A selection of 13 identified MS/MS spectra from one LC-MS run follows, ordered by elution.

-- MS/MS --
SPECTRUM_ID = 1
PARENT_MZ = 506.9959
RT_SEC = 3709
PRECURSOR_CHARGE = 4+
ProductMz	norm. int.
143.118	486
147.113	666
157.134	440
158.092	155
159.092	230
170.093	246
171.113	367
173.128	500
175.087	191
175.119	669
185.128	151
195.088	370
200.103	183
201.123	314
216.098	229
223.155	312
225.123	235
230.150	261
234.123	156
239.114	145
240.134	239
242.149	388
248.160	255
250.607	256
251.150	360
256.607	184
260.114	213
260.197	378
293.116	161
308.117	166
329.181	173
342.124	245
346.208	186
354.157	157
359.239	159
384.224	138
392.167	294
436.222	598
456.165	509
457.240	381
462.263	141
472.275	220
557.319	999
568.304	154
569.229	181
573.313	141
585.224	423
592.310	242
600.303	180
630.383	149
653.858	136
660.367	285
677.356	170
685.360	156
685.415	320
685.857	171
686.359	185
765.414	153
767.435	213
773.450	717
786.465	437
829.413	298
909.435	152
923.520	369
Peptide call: HGM(+15.99)WGAGLEM(+15.99)HTKPWVR
Estimated confidence: 98%
Runners-up: n/a
Modified residues: oxidation on M3 and oxidation on M10
Monoisotopic mass: 2023.9509 Da
Matched intensity: 33%
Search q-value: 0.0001
Fragment ions: y1-17 158.09, Imm-W 159.09, y1 175.12, b2 195.09, int(AGL) 242.15, b5^2+ 293.12, b3 342.12, y11^3+ 457.24, y7^2+ 462.26, y4 557.32, y9-64^2+ 568.30, b5 585.22, y9^2+ 600.30, y11^2+ 685.36, y5 685.42, y11^2+ M+1 685.86, y11^2+ M+2 686.36, y6 786.47, y7 923.52

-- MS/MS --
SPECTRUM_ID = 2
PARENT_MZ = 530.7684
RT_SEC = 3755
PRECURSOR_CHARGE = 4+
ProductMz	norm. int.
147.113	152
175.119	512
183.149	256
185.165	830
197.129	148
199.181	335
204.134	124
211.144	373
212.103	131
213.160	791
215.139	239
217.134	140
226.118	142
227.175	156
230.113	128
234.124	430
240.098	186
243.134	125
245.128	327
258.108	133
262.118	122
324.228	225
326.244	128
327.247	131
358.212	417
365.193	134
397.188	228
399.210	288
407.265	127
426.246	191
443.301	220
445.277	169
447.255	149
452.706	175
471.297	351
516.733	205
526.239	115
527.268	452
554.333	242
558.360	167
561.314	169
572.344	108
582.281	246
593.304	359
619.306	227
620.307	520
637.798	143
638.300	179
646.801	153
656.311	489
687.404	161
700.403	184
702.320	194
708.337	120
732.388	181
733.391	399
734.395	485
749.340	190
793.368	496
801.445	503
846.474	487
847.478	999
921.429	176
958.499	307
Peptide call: FPLITQQELEQHEQSHR
Estimated confidence: 99%
Runners-up: n/a
Modified residues: none
Monoisotopic mass: 2119.0447 Da
Matched intensity: 35%
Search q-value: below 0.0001
Fragment ions: y1 175.12, a2 217.13, b2 245.13, int(PLI) 324.23, b3 358.21, y6^2+ 397.19, y3 399.21, a4 443.30, y7-17^2+ 452.71, b4 471.30, y8-18^2+ 516.73, y4 527.27, b5-18 554.33, b5 572.34, y9^2+ 582.28, y10-18^2+ 637.80, y5-18 638.30, y10^2+ 646.80, y5 656.31, b6 700.40, y11-17^2+ 702.32, y6 793.37, y7 921.43

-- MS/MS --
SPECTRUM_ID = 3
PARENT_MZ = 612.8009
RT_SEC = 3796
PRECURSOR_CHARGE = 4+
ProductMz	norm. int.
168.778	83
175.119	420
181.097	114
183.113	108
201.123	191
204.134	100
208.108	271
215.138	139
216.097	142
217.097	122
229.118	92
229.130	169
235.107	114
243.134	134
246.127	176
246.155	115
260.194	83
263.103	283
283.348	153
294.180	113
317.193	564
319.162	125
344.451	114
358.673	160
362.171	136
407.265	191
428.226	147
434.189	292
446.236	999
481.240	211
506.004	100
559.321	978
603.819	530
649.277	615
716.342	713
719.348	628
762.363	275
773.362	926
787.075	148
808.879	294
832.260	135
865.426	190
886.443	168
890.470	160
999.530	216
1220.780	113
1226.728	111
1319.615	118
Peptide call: FDVEKEEPVRNSEGLC(+57.02)IEAAR
Estimated confidence: 90%
Runners-up: n/a
Modified residues: carbamidomethylation on C16
Monoisotopic mass: 2447.1751 Da
Matched intensity: 45%
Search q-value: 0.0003
From protein: long-chain-fatty-acid--CoA ligase (zgc:101540, A0A8C4EJM4)
Fragment ions: y1 175.12, int(VE-28) 201.12, int(IE-28) 215.14, int(VE) 229.12, y2-17 229.13, a2 235.11, int(IE) 243.13, y2 246.16, b2 263.10, y3 317.19, b3 362.17, y4-18 428.23, y4 446.24, y5 559.32, y6 719.35, b14^2+ 808.88, b15^2+ 865.43

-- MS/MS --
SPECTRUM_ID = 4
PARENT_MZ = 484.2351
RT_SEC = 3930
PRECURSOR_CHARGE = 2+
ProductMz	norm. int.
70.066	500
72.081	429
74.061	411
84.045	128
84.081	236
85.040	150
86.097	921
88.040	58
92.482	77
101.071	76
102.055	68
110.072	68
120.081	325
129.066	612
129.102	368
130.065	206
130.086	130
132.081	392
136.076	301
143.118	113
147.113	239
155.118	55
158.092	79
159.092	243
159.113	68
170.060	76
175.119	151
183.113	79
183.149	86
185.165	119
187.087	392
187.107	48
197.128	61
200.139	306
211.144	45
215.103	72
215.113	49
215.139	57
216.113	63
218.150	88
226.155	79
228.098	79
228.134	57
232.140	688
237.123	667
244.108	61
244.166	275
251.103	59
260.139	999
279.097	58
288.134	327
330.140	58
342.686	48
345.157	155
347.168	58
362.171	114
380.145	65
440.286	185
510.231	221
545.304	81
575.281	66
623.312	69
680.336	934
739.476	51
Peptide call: TWGIYDGR
Estimated confidence: 99%
Runners-up: n/a
Modified residues: none
Monoisotopic mass: 966.4559 Da
Matched intensity: 44%
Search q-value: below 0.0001
Fragment ions: a1 74.06, Imm-L/I 86.10, Imm-D 88.04, Imm-Y 136.08, y1-17 158.09, Imm-W 159.09, y1 175.12, y2-17 215.11, int(WG-28) 216.11, y2 232.14, int(WG) 244.11, int(YD-28) 251.10, a2 260.14, int(YD) 279.10, b2 288.13, y3-17 330.14, b3 345.16, y3 347.17, y4 510.23, y5 623.31, y6 680.34

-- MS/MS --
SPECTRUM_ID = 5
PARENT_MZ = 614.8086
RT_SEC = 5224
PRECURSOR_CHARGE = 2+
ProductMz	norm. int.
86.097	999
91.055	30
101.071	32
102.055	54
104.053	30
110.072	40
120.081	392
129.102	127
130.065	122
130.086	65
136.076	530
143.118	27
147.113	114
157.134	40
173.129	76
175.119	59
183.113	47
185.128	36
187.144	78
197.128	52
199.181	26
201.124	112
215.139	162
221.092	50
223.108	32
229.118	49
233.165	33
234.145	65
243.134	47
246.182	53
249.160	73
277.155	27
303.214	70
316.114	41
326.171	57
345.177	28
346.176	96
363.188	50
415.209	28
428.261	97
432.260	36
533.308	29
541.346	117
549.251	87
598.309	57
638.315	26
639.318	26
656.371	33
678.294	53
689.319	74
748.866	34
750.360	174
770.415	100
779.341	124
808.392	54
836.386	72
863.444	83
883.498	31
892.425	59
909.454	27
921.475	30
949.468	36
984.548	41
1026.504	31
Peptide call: YGVEEYLEVK
Estimated confidence: 90%
Runners-up: n/a
Modified residues: none
Monoisotopic mass: 1227.6023 Da
Matched intensity: 39%
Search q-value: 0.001
From protein: Succinate-semialdehyde dehydrogenase (aldh5a1, A0A8P4K9X8)
Fragment ions: Imm-L/I 86.10, Imm-E 102.06, y1-18 129.10, y1-17 130.09, Imm-Y 136.08, y1 147.11, b2 221.09, y2 246.18, b7-18 836.39, y7-17 892.43, y7 909.45
Looks chimeric with: LSYLGC(+57.02)TWVK [z=2] - b2 201.12, y3 432.26, y4 533.31, y6 750.36, y7 863.44, y8 1026.50

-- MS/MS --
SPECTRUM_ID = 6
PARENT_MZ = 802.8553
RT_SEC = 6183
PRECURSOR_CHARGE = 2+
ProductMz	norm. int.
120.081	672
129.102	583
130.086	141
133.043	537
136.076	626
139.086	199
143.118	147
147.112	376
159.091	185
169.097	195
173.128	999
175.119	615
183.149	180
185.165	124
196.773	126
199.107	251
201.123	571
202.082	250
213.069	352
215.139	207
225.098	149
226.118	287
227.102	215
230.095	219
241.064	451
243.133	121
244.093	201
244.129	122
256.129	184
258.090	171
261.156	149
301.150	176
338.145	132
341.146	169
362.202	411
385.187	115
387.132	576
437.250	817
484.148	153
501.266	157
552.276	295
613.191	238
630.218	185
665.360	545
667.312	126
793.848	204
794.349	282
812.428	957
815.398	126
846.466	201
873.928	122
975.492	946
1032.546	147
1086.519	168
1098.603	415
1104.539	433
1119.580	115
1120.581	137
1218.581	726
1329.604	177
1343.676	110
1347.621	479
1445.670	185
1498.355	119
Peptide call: C(+57.02)PENEYFLDYVR
Estimated confidence: 99%
Runners-up: n/a
Modified residues: carbamidomethylation on C1
Monoisotopic mass: 1603.6977 Da
Matched intensity: 55%
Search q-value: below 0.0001
From protein: Myosin Ic, paralog b (LOC127361914, A0A8C4EQU7)
Fragment ions: Imm-F 120.08, a1 133.04, Imm-Y 136.08, y1 175.12, int(PE-28) 199.11, int(PE) 227.10, a2 230.10, int(EN) 244.09, b2 258.09, int(PEN) 341.15, b3 387.13, y3 437.25, b4-17 484.15, y4 552.28, b5-17 613.19, b5 630.22, y5 665.36, precursor-18^2+ 793.85, precursor-17^2+ 794.35, y6 812.43, y7 975.49, y8-18 1086.52, y8 1104.54, y9 1218.58, y10-18 1329.60, y10 1347.62
Looks chimeric with: SLSNVIAHEISHSWTGNLVTNK [z=3] - y1 147.11, b2 201.12, y2 261.16, y3 362.20, b5 501.27, y8 846.47, y9 1032.55, y10 1119.58, y12 1343.68

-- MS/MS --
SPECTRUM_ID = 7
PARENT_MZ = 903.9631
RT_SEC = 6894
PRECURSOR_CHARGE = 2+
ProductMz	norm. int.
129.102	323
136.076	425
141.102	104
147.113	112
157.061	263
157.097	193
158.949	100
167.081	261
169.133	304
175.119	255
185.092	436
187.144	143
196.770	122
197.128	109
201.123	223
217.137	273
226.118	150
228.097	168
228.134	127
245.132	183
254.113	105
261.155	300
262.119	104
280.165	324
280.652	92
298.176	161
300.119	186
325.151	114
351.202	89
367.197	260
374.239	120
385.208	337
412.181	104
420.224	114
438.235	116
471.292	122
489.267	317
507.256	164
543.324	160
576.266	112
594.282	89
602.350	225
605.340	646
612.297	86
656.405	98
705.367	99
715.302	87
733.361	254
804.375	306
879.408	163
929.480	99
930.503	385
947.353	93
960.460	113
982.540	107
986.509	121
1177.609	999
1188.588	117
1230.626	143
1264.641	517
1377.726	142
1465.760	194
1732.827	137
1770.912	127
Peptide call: SSAPSLSPSDYLLDINK
Estimated confidence: 99%
Runners-up: n/a
Modified residues: none
Monoisotopic mass: 1805.9047 Da
Matched intensity: 41%
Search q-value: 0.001
From protein: Utrophin (utrn, A0A8C4ESG3)
Fragment ions: y1-18 129.10, Imm-Y 136.08, y1 147.11, b2-18 157.06, b3-18 228.10, y2 261.16, int(PSL-18) 280.17, int(PSL) 298.18, int(PSD) 300.12, b4-18 325.15, y3 374.24, int(PSLS) 385.21, b5-18 412.18, y4 489.27, int(PSDYL) 576.27, y5 602.35, b7-18 612.30, y10 1177.61, y11 1264.64, y12 1377.73

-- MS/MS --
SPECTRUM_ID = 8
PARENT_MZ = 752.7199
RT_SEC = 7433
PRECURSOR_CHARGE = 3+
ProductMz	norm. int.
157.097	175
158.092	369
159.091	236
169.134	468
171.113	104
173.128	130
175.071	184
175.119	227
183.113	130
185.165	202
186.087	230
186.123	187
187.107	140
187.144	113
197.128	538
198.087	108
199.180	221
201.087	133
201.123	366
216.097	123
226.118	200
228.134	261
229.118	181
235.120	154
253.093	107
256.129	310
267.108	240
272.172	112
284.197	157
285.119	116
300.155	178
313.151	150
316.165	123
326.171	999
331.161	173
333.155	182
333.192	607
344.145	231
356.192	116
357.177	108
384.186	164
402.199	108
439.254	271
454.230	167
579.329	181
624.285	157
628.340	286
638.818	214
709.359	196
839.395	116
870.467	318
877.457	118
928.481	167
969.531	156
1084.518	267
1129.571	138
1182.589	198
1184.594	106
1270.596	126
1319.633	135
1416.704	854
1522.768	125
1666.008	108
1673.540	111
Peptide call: SSVGAPVEIPHNFQVDFVWK
Estimated confidence: 90%
Runners-up: n/a
Modified residues: none
Monoisotopic mass: 2255.1375 Da
Matched intensity: 37%
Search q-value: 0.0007
Fragment ions: Imm-W 159.09, b2 175.07, int(GAP) 226.12, int(VGA) 228.13, b3-18 256.13, b4-18 313.15, y2-17 316.17, int(PVE) 326.17, b4 331.16, y2 333.19, b5-18 384.19, b5 402.20, int(PVEI) 439.25, y4 579.33, int(PHNFQ) 624.29, y9 1182.59, y11 1416.70

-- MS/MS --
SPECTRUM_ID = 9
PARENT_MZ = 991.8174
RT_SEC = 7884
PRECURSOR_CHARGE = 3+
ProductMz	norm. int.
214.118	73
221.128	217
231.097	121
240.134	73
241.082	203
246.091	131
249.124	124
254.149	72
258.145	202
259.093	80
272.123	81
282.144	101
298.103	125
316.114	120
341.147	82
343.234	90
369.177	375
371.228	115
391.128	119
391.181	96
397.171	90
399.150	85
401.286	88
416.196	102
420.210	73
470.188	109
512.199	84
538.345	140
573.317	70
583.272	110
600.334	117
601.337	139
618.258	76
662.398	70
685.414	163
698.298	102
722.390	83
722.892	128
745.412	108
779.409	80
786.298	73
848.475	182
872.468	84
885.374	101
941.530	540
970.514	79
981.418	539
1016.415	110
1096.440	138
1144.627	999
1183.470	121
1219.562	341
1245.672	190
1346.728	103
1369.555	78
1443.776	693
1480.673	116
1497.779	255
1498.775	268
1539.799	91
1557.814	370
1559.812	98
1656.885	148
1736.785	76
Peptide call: EEGVDGDTVNMAVVNPTTPAQYFHLLR
Estimated confidence: 99%
Runners-up: n/a
Modified residues: none
Monoisotopic mass: 2972.4338 Da
Matched intensity: 47%
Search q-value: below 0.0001
Fragment ions: int(VN) 214.12, a2 231.10, b2-18 241.08, int(NM) 246.09, b2 259.09, int(GVD) 272.12, b3-18 298.10, b3 316.11, b4-18 397.17, y3 401.29, int(VNMA) 416.20, b5-18 512.20, y4 538.35, y5 685.41, y12^2+ 722.39, y12^2+ M+1 722.89, y13^2+ 779.41, y6 848.48, y17-18^2+ 970.51, b10 1016.42, y9 1144.63, y10 1245.67, y11 1346.73, y12 1443.78, y13-18 1539.80, y13 1557.81, y14 1656.89

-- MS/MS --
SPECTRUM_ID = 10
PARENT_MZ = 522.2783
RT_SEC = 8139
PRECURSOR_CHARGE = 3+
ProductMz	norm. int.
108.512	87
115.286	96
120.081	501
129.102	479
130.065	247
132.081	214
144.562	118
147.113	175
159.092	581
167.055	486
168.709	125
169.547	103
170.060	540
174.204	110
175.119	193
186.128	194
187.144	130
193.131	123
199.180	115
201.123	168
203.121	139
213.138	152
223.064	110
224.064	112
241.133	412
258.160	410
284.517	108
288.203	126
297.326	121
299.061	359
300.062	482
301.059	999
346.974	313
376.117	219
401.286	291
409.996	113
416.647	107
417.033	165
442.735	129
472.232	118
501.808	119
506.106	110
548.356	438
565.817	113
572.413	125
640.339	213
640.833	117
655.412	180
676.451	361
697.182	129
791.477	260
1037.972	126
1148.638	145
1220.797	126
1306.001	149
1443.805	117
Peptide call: WVMEDLDKFILR
Estimated confidence: 99%
Runners-up: n/a
Modified residues: none
Monoisotopic mass: 1563.8119 Da
Matched intensity: 31%
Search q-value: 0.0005
From protein: 5'-nucleotidase domain-containing protein 2 (nt5dc2, A0A8C4EDC7)
Fragment ions: Imm-F 120.08, Imm-W 159.09, y1 175.12, a2 258.16, y2 288.20, int(MED) 376.12, y3 401.29, y4 548.36, y9-18^2+ 565.82, y10^2+ 640.34, y5 676.45, y6 791.48, y9 1148.64

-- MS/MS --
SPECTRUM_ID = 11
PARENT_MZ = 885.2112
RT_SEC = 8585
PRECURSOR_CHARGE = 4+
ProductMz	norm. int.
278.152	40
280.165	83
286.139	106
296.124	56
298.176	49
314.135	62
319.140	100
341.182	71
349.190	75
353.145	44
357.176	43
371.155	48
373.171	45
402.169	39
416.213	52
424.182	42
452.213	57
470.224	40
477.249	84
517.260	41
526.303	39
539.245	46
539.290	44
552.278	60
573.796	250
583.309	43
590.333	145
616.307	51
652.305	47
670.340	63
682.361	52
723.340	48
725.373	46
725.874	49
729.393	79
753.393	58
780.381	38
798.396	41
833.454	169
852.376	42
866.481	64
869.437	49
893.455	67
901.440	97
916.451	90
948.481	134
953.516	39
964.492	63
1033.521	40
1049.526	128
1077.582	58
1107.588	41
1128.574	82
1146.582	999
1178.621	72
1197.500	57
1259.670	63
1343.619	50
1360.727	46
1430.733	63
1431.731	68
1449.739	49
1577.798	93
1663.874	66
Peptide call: LTPNPDKPMIALSIGDPTVFGNLPTDGSVLQAMK
Estimated confidence: 90%
Runners-up: n/a
Modified residues: none
Monoisotopic mass: 3536.8259 Da
Matched intensity: 67%
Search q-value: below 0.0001
From protein: Tyrosine aminotransferase (tat, A0A8P4G758)
Fragment ions: y2 278.15, int(PTV-18) 280.17, int(IGD) 286.14, int(DPT-18) 296.12, int(PTV) 298.18, int(DPT) 314.14, int(FGN) 319.14, int(PDK) 341.18, y3 349.19, int(GDPT) 371.16, int(SIGD) 373.17, int(PNPD) 424.18, y4 477.25, int(PMIAL) 526.30, int(PNPDK) 552.28, y11^2+ 573.80, y5 590.33, int(PTVFGN) 616.31, int(PDKPMI) 682.36, y8 833.45, y9 948.48, y10 1049.53, b10 1107.59, y11-18 1128.57, y11 1146.58, b11 1178.62, y12 1259.67, b13-18 1360.73, y14 1430.73, y14 M+1 1431.73, y15 1577.80, b16 1663.87

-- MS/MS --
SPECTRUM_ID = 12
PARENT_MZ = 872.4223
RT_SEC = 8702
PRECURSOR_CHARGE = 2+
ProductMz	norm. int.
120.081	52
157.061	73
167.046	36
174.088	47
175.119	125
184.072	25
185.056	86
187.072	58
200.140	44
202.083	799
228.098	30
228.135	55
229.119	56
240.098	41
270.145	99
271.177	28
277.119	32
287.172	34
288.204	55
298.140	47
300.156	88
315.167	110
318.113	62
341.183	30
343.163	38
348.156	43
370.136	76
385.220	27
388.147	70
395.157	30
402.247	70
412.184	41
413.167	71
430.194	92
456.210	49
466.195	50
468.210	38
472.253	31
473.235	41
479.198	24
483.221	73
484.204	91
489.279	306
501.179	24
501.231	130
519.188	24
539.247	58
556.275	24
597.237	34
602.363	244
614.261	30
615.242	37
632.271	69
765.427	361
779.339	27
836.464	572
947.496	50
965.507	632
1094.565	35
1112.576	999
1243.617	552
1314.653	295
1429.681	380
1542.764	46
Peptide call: SNIDSMFEAYIANLR
Estimated confidence: 90%
Runners-up: n/a
Modified residues: none
Monoisotopic mass: 1742.8298 Da
Matched intensity: 32%
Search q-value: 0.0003
Fragment ions: Imm-F 120.08, a2 174.09, y1 175.12, b2-18 184.07, b2-17 185.06, b2 202.08, y2-17 271.18, a3 287.17, y2 288.20, b3-17 298.14, b3 315.17, int(NID) 343.16, int(FEA) 348.16, y3-17 385.22, y3 402.25, b4-18 412.18, b4-17 413.17, b4 430.19, int(MFEA) 479.20, y11 1314.65, y12 1429.68, y13 1542.76

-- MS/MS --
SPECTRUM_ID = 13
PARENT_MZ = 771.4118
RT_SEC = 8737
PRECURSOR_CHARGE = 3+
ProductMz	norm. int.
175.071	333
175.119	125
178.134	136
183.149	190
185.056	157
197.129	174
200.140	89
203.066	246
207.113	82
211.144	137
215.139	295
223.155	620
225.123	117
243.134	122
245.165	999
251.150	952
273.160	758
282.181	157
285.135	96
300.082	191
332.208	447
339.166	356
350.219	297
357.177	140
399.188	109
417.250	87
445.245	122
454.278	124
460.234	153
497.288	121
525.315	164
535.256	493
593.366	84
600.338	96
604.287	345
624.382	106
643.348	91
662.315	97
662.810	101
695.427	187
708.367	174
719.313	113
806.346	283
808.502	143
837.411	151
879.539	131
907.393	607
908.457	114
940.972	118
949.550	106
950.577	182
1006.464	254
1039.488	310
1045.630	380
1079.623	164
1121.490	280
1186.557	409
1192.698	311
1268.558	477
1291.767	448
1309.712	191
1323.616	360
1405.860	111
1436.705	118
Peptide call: ELNLSFGEITEEAALAVAHAVK
Estimated confidence: 99%
Runners-up: n/a
Modified residues: none
Monoisotopic mass: 2311.2060 Da
Matched intensity: 14%
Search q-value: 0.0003
From protein: Ran GTPase-activating protein 1 (rangap1a, A0A8C4EG37)
Fragment ions: a2 215.14, b2-18 225.12, b2 243.13, b3-18 339.17, b3 357.18, y4 454.28, y5 525.32, y6 624.38, y8 808.50, y9 879.54, y10 950.58, y11 1079.62, y13 1309.71

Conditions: This one is from Dicentrarchus labrax. The sample: material: liver; time: 85 days of feeding. Protease for the digest: trypsin. Instrument = Q Exactive.